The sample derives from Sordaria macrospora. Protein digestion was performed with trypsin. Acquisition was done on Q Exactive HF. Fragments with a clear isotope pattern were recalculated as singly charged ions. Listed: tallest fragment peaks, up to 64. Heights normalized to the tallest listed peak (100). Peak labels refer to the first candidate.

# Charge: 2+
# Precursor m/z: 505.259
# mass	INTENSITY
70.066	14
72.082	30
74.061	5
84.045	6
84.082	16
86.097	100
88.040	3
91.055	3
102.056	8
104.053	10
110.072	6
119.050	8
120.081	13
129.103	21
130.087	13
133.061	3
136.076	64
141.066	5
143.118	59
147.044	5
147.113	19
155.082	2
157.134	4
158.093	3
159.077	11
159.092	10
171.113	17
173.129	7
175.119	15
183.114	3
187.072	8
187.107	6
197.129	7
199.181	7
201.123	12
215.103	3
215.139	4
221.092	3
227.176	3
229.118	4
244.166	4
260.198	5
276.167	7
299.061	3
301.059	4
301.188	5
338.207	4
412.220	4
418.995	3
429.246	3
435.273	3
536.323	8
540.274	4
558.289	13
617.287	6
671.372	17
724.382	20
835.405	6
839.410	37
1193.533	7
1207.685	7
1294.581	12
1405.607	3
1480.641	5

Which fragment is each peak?
mz,ion
175.119,y1 +R
435.273,y3 +LF
536.323,y4 +T
724.382,y6 +GM
839.410,y7 +D
171.113,b2 +AV
835.405,b8
158.093,y1-NH3
143.118,a2
187.107,VD-CO internal
197.129,TL-H2O internal
215.103,VD internal
215.139,TL internal
72.082,Imm-V
74.061,Imm-T
86.097,Imm-L/I
88.040,Imm-D
104.053,Imm-M
120.081,Imm-F

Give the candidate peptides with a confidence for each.
AVDGMTLFR, probability 0.99

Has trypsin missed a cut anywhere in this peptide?
No, none.